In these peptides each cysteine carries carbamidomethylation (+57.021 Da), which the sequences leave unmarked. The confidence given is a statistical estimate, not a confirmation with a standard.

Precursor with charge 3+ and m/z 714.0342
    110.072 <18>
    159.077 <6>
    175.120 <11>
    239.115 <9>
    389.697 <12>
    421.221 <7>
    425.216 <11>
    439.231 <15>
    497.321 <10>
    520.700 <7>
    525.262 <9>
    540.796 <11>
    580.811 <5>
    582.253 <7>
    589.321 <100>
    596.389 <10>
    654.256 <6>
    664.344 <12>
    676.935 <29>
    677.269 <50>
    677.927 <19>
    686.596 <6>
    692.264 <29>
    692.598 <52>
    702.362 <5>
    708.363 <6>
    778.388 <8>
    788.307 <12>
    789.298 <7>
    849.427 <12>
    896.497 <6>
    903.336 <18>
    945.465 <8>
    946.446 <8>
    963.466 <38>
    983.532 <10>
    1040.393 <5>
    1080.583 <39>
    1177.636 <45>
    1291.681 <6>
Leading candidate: HTLSPQNANPPSGQDVPRPK
P(correct): 99%
PTMs: none | Molecular formula: C91H146N30O30 | Protein: Isoform 3 of Calcium-binding tyrosine phosphorylation-regulated protein (CABYR, O75952-3) | Order taken from the database: H1-T2, L3-S4, P5-Q6, G13-D15, P17-K20
Matched peaks: imm(H) (110.072); b2 (239.115); b7++ (389.697); b4-H2O (421.221); b8++ (425.216); b4 (439.231); y4 (497.321); y10++ (540.796); y11-NH3++ (580.811); PPSGQD internal (582.253); y11++ (589.321); y5 (596.389); b6 (664.344); p-NH3+++ (708.363); b7 (778.388); b8 (849.427); y8 (896.497); b9-H2O (945.465); b9-NH3 (946.446); b9 (963.466); y9 (983.532); y10 (1080.583); y11 (1177.636); y12 (1291.681)

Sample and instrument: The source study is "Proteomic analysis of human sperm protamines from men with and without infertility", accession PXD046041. The sample was taken from Homo sapiens. Experimental condition: material: sperm; extract: acid-extracted protamines, gel bands of protamine 1 and 2. Proteins were digested with trypsin. MS used: Orbitrap Fusion Lumos.